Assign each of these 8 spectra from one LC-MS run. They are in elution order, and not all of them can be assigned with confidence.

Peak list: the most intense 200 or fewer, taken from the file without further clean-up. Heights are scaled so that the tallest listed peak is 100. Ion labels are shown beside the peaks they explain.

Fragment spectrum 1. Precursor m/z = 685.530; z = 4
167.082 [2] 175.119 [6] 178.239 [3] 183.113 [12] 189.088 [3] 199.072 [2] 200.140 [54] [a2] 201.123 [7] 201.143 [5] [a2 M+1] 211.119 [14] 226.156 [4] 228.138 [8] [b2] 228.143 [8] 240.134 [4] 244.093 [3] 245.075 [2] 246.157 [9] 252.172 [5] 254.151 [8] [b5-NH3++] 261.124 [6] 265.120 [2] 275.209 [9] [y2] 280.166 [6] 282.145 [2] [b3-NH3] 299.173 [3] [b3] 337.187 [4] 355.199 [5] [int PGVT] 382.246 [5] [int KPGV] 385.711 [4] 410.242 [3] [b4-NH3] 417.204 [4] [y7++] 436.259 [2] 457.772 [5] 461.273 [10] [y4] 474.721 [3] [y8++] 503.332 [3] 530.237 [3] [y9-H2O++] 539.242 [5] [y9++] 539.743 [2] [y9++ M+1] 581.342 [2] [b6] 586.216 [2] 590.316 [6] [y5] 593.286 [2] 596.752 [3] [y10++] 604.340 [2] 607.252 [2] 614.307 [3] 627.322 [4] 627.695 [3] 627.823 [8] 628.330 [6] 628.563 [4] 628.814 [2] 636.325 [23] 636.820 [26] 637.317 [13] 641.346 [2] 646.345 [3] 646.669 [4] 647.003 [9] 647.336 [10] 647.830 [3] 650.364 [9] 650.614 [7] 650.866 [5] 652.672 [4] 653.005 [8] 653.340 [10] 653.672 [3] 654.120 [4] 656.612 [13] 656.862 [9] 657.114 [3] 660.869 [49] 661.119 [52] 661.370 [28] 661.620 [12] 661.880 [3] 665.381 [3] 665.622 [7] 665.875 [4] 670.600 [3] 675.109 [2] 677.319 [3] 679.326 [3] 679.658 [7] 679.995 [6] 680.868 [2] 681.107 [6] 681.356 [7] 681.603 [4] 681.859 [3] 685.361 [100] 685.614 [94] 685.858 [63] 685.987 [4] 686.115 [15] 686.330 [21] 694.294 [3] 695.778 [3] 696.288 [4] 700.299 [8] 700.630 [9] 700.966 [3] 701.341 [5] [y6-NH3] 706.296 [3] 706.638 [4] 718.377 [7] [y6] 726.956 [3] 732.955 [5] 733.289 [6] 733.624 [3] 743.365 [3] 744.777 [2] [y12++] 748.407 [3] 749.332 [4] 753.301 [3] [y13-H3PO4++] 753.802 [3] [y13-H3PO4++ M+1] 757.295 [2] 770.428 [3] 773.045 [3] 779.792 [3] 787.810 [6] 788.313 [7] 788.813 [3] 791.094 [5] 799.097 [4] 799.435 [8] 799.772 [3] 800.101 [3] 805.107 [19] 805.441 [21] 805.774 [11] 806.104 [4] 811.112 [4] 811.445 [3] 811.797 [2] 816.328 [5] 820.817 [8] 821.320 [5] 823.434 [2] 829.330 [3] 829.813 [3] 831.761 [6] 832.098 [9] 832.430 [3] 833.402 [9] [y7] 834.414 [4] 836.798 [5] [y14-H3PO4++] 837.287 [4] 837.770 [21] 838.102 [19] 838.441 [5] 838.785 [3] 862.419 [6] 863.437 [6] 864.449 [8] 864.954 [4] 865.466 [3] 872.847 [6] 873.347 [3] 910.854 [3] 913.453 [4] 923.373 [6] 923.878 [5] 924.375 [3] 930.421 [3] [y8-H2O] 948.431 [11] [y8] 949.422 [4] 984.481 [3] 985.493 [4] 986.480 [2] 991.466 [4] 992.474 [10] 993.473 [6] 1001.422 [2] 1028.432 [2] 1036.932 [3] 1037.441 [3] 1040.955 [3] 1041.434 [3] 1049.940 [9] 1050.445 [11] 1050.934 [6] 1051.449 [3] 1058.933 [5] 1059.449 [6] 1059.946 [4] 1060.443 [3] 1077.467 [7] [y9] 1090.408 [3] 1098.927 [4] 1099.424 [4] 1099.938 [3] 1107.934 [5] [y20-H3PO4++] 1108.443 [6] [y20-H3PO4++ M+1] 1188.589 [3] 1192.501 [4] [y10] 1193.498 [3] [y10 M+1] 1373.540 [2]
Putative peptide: NLAKPGVTSTS[Phospho]DS[Phospho]EDEDDQEGEKK, toss-up, 60% or NLAKPGVT[Phospho]STSDS[Phospho]EDEDDQEGEKK, long shot, 15% or NLAKPGVTS[Phospho]TSDS[Phospho]EDEDDQEGEKK, long shot, 15%
Species: Mus musculus

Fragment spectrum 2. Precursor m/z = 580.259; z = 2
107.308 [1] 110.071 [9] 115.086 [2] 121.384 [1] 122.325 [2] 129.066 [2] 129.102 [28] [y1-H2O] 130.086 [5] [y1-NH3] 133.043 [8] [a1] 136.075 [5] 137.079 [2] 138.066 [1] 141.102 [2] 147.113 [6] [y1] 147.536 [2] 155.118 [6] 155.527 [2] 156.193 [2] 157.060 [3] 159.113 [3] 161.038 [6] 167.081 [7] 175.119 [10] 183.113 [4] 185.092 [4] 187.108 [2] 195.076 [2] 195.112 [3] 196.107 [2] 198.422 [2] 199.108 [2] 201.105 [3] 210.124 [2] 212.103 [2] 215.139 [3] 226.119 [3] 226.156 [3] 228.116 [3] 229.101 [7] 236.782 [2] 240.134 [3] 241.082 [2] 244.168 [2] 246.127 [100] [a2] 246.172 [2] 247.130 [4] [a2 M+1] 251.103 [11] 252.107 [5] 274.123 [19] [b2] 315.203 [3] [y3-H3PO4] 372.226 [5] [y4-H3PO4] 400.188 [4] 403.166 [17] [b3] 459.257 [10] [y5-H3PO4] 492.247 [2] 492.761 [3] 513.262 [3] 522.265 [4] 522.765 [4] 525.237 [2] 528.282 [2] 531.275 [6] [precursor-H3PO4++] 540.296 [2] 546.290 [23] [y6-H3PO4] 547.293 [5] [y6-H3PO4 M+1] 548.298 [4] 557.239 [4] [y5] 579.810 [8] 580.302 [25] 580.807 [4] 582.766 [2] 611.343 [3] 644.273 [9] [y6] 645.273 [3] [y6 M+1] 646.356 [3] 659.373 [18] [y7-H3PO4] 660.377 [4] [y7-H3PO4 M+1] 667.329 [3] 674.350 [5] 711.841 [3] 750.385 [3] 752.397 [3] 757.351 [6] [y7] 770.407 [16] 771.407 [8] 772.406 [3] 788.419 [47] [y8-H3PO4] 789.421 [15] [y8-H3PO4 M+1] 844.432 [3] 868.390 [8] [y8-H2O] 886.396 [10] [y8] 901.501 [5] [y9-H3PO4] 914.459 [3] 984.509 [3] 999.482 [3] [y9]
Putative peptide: C[Carbamidomethyl]IELSSGS[Phospho]VK, very likely, 90% or C[Carbamidomethyl]IELSS[Phospho]GSVK, long shot, 10%
Modified residues: carbamidomethylation on C1 and phosphorylation on S8
Species: Mus musculus
Residues the ladder does not order: S6-V9

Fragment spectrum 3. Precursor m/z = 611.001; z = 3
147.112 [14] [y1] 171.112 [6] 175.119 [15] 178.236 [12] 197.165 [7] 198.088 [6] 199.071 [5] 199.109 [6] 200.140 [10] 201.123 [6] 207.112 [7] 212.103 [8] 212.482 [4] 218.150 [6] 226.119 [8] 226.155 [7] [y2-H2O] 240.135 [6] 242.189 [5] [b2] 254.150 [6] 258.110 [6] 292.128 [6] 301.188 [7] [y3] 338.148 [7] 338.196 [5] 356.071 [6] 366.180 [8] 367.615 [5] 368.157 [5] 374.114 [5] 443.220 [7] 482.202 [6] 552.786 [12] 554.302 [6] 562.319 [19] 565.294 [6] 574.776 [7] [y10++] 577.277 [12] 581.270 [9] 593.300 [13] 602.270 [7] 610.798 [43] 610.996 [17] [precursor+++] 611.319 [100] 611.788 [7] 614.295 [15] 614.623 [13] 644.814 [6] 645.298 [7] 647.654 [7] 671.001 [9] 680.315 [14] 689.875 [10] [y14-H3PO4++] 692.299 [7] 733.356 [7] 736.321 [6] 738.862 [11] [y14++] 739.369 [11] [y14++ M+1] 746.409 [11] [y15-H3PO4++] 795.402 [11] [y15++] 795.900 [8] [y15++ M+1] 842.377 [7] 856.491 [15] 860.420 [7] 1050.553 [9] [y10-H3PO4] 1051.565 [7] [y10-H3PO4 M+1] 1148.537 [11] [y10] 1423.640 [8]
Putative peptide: KLIGTAVPQRTS[Phospho]PTGPK, toss-up, 50% or KLIGTAVPQRTSPT[Phospho]GPK, long shot, 35% or KLIGTAVPQRT[Phospho]SPTGPK, long shot, 5%
Species: Mus musculus

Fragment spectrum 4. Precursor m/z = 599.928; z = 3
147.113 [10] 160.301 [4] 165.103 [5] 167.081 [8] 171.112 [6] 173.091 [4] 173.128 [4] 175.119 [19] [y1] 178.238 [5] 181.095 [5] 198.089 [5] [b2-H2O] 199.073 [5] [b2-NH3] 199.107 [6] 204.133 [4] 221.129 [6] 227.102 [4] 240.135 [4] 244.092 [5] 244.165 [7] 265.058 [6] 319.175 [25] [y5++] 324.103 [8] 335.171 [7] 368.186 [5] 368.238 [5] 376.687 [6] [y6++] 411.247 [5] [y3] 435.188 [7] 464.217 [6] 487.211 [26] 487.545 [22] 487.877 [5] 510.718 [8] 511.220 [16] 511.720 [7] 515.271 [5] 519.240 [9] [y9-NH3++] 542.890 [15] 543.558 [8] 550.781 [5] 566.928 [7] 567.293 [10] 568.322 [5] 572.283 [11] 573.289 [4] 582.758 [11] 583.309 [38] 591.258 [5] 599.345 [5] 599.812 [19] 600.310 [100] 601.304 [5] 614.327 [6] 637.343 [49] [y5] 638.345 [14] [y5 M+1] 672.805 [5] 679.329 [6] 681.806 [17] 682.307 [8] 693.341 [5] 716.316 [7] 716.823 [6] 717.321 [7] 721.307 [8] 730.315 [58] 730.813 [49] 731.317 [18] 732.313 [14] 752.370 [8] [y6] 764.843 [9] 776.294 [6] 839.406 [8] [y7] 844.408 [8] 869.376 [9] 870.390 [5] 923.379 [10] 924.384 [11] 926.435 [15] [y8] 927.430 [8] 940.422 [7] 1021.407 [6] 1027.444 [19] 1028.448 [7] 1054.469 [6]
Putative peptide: QSSLT[Phospho]FQSSDPEHVR, toss-up, 40% or QSS[Phospho]LTFQSSDPEHVR, toss-up, 40% or QS[Phospho]SLTFQSSDPEHVR, long shot, 5%
Species: Mus musculus

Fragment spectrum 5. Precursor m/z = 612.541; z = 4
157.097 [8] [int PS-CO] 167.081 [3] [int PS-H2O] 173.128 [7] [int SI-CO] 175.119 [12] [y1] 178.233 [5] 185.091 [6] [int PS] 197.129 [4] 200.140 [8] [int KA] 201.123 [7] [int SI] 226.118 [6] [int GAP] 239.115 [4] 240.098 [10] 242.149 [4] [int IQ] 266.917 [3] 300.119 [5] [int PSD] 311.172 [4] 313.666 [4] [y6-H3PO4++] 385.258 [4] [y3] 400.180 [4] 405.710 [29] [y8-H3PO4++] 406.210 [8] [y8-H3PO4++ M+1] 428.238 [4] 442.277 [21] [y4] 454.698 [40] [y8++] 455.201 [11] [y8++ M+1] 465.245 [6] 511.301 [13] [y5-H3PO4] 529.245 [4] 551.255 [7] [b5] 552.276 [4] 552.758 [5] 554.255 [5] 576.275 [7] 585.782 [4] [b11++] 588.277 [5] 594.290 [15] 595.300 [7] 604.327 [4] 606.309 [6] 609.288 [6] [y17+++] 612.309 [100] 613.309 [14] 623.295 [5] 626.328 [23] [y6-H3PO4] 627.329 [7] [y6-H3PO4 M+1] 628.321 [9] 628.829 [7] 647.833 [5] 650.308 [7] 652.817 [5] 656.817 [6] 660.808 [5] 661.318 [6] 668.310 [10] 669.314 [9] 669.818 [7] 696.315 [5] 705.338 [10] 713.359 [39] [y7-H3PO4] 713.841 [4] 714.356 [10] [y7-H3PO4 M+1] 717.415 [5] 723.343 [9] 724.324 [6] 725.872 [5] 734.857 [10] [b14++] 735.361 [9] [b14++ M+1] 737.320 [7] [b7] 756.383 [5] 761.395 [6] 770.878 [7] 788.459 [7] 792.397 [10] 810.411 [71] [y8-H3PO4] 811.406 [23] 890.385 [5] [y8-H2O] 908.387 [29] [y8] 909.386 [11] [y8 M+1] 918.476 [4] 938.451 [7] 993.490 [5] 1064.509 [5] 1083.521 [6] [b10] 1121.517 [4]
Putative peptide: LGDQHADKAFSIQGAPSDS[Phospho]GPLR, near certain, 99%
Modified residues: phosphorylation on S19
Residues the ladder does not order: L1-H5, K8-F10, I12-G14, P16-S19, P21-L22

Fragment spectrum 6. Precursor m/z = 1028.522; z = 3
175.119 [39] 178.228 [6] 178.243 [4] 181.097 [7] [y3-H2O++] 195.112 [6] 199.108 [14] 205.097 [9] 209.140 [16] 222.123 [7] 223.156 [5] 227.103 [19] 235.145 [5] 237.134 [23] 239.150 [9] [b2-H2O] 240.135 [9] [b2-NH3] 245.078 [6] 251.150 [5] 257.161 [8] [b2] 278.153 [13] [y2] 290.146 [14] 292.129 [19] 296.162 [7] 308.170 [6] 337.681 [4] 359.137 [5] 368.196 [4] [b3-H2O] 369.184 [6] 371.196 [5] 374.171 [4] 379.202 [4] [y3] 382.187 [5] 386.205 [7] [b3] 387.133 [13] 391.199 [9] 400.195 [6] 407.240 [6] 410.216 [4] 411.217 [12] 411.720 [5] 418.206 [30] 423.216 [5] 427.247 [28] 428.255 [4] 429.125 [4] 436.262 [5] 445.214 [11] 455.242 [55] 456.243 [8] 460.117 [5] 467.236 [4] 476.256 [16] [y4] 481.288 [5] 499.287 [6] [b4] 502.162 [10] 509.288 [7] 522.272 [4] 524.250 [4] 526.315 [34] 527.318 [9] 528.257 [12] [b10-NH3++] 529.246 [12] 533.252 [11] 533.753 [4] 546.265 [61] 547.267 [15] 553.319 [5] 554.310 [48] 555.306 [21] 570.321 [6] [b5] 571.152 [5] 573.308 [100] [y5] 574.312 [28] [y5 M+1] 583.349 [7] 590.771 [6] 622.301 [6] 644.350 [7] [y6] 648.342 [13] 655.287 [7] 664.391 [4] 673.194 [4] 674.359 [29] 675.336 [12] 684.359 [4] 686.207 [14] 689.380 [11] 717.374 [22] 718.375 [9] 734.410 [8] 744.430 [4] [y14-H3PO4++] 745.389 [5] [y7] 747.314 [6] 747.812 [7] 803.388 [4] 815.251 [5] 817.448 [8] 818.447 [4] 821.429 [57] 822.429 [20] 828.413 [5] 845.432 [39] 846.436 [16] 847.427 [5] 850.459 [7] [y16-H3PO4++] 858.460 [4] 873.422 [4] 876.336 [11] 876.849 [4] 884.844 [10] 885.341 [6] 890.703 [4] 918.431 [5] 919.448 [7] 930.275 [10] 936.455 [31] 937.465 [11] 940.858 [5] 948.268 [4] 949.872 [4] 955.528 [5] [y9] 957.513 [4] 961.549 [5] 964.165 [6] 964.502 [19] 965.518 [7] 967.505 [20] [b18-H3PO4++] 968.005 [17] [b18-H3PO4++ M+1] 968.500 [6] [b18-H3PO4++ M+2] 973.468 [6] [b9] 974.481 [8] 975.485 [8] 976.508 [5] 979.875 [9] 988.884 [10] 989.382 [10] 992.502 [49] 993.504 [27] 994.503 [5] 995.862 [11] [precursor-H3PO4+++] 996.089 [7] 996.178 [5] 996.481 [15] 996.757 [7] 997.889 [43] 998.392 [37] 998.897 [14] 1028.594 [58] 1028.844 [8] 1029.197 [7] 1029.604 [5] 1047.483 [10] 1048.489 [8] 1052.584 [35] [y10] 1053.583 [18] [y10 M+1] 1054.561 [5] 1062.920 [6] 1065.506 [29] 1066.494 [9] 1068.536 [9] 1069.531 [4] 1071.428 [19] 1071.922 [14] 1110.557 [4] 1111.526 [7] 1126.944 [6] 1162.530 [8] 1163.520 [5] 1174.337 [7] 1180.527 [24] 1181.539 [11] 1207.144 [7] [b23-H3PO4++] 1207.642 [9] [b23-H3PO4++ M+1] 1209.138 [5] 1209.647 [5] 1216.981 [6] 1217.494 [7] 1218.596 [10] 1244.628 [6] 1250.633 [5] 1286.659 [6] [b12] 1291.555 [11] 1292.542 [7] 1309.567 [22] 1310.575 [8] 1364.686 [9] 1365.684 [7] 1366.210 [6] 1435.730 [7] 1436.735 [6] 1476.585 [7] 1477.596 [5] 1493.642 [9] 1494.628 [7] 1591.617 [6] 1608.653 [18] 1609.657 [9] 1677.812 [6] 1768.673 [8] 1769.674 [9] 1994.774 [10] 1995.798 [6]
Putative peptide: KQELANSSDVTLPDRPLS[Phospho]PPLTAPPTMK, very likely, 90%
Modified residues: phosphorylation on S18
Species: Mus musculus
Residues the ladder does not order: K1-Q2, N6-D9, V10-L12, P13-S18, P20-L21, M27-K28

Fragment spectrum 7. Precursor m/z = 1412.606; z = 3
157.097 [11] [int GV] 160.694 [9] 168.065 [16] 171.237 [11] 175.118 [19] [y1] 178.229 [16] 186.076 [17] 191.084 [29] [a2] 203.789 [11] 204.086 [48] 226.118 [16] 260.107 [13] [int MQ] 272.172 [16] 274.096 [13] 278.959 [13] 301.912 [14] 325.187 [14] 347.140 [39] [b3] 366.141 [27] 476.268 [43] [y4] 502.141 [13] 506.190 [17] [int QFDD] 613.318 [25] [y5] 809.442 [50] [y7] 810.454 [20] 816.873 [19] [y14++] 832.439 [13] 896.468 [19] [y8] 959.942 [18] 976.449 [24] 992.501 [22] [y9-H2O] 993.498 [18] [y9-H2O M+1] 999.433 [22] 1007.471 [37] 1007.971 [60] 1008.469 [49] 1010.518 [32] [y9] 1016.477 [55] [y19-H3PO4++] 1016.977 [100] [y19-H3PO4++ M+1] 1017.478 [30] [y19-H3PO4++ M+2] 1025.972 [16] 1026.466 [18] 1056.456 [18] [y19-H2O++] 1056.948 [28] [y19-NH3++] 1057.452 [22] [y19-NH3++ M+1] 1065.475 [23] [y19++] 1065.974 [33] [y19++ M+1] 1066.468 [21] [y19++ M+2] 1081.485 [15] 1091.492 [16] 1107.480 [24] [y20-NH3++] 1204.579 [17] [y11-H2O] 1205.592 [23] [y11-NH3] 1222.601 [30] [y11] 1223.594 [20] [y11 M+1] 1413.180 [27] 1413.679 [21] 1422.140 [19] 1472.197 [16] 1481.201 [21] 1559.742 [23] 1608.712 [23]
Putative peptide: SMQFDDS[Phospho]IGVLQANSQGFTPPGMDRSS[Phospho]PDNSPVHGMLR, toss-up, 45% or SMQFDDSIGVLQANSQGFT[Phospho]PPGMDRSS[Phospho]PDNSPVHGMLR, long shot, 15% or SMQFDDSIGVLQANS[Phospho]QGFTPPGMDRSS[Phospho]PDNSPVHGMLR, long shot, 10% or SMQFDDS[Phospho]IGVLQANSQGFTPPGMDRS[Phospho]SPDNSPVHGMLR, long shot, 10%

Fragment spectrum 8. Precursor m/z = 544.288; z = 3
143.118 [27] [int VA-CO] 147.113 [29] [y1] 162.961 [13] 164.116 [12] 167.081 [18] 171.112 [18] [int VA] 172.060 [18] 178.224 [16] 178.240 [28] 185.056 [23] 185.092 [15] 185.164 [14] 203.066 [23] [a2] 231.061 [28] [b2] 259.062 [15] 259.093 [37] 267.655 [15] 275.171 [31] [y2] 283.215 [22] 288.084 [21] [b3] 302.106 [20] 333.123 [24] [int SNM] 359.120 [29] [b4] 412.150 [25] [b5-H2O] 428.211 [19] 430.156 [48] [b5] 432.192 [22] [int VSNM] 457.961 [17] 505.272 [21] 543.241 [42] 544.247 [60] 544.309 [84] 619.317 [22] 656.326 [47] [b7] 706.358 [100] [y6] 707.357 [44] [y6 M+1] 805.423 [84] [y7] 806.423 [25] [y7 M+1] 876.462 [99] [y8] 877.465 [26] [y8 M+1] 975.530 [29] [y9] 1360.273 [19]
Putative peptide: DDGAAILVAVSNMVQK, near certain, 99%
Modified residues: none
Species: Mus musculus
Residues the ladder does not order: S11-V14

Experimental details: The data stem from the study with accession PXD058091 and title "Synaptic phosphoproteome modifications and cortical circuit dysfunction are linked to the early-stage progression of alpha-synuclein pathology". Taxon: Mus musculus. Sample details: strain: C57; material: sensorimotor cortex homogenate; treatment: monomeric alpha-synuclein (control); time: 3 months post-injection; extract: phosphopeptide enrichment (PolyMAC). Digestion enzyme: trypsin. The instrument was Orbitrap Fusion Lumos, and the fragmentation method was HCD.